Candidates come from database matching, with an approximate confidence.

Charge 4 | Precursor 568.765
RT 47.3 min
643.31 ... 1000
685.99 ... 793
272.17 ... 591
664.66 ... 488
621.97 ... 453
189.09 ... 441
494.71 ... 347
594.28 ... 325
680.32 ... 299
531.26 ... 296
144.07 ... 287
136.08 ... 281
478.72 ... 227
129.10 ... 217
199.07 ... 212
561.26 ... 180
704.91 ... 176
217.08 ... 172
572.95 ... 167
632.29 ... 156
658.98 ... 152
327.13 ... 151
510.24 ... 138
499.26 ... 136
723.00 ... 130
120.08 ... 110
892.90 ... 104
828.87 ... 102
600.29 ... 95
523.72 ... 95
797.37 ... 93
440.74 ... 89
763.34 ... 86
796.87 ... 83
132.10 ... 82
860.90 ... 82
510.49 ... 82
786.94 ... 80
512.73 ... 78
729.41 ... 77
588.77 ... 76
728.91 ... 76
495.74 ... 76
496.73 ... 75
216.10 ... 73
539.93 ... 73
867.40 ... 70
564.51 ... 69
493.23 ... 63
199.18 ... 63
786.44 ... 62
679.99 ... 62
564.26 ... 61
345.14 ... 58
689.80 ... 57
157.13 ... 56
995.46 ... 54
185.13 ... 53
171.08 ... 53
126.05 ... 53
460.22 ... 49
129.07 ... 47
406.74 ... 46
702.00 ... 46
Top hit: DTQFVRFDSDAASQRM[Oxidation]EPR
Probability correct: 0.99
Alternative assignments: n/a
Chemical formula: C94H146N30O34S
Calculated mass: 2271.0338 Da
Intensity explained: 50%
Backbone bonds with an ion: 12 of 18
Protein: HLA class I histocompatibility antigen, A alpha chain (HLA-A, P04439)
Location: 54-72
Species: Homo sapiens
Residues whose order the peaks leave open: D1-T2, S13-E17, P18-R19
Peak labels: 120.08 = imm F | 189.09 = a2 | 199.07 = b2-H2O | 216.10 = int. SQ | 217.08 = b2 | 272.17 = y2 | 327.13 = b3-H2O | 345.14 = b3 | 460.22 = y7^2 | 495.74 = y8^2 | 499.26 = y9-CH4SO^2 | 531.26 = y9^2 | 561.26 = y14^3 | 564.26 = precursor-H2O^4 | 564.51 = precursor-H2O^4+i | 588.77 = y10^2 | 594.28 = y15^3 | 600.29 = y11-CH4SO^2 | 632.29 = y11^2 | 643.31 = y16^3 | 685.99 = y17^3 | 689.80 = y12^2 | 763.34 = y13^2

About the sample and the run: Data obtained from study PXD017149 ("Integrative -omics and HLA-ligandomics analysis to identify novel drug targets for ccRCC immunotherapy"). Organism(s): Homo sapiens. Sample conditions: material: tumor tissue; clinical group: clear cell renal cell carcinoma; extract: HLA class II peptides (Tü39 and L243 immunoprecipitation). Measurement was carried out with no protease digestion. Acquired on LTQ Orbitrap with HCD.